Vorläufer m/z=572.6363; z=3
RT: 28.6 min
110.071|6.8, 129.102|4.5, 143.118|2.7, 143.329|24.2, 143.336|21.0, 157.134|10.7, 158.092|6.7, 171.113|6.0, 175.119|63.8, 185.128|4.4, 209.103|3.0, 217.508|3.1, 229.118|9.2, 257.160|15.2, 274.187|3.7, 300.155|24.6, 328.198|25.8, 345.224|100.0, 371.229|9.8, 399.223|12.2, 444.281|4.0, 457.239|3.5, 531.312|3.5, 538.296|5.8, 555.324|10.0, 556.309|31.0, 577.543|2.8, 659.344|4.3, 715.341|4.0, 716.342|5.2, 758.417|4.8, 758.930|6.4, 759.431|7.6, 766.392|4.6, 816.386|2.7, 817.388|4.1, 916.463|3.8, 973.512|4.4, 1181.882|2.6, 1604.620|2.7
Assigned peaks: 110.071 (immonium H); 157.134 (a2); 158.092 (y1-17); 175.119 (y1); 185.128 (b2); 659.344 (y5); 758.417 (y6); 766.392 (y13^2); 973.512 (y8)
Peptide call: AIAHNVHSQVENLQR (90%)
PTMs: none
Protein match: Aspartate aminotransferase (A0A0F7SQ42)
Protein positions: 276-290
Neutral mass: 1714.887 Da
Order taken from the database: A1-I2, A3-H7, S8-Q9, E11-Q14

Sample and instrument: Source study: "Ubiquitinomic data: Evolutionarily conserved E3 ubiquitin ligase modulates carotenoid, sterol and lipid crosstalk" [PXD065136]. Sampled organism(s): Phaffia rhodozyma. Sample details: strain: CBS 6938; material: cells; time: 12 h culture; extract: K-ε-GG ubiquitin remnant peptide enrichment. Cleavage enzyme: trypsin. Acquisition: HCD on Q Exactive HF-X.